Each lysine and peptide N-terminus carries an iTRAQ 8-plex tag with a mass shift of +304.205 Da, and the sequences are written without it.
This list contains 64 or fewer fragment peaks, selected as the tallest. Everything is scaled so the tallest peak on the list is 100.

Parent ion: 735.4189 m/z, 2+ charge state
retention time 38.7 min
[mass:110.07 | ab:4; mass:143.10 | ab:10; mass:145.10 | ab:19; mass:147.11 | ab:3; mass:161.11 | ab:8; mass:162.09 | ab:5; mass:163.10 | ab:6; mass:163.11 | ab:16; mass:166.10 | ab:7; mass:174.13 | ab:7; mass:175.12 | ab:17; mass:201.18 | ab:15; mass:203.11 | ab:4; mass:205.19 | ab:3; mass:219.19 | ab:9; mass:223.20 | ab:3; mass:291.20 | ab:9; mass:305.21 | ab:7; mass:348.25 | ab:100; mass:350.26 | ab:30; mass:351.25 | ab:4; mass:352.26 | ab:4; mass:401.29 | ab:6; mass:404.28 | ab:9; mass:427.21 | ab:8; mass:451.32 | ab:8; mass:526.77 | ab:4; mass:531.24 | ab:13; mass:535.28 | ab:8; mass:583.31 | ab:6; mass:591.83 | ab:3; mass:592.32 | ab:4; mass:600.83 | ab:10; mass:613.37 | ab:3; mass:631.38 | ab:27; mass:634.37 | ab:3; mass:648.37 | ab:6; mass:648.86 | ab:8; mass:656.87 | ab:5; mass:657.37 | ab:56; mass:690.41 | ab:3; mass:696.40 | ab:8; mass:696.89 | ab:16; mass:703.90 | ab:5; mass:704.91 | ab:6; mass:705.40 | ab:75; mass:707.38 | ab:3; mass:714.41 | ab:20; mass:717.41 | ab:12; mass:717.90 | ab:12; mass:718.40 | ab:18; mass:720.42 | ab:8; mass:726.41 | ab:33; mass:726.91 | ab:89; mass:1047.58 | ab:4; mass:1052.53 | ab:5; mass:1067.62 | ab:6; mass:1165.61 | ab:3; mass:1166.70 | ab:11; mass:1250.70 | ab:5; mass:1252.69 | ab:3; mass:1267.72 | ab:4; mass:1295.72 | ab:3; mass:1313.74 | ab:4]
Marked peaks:
ion	m/z
y1	175.12
y3	401.29
b6-NH3 2+	526.77
b6 2+	535.28
b7-NH3 2+	583.31
b7 2+	591.83
b8 2+	648.37
p-H2O 2+	726.41
p-NH3 2+	726.91
b6-NH3	1052.53
b7-NH3	1165.61
b8	1295.72
Best match: RQESLELIR with a sodium ion in place of a proton (+21.982 Da); the site is not settled
Confidence in the match: very low

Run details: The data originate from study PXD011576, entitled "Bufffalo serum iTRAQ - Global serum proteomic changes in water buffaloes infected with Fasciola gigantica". Sampled organism(s): Bos taurus. The study examines how infection with the liver fluke Fasciola gigantica changes the serum proteome of water buffaloes, in search of diagnostic biomarkers. Infected and mock-infected buffaloes were sampled at 3, 42 and 70 days post-infection, and pooled serum samples were compared by iTRAQ 8-plex labelling. Selected proteins were then validated by PRM. Serum depleted of abundant proteins (ProteoMiner), trypsin digested, iTRAQ 8-plex labelled, pooled, high-pH reversed-phase fractionated; nanoLC C18 on Orbitrap Fusion Lumos, positive DDA. Recorded for this sample: material: serum; extract: abundant protein depletion (ProteoMiner), tryptic peptides. Digestion enzyme: trypsin. Fragmentation = HCD.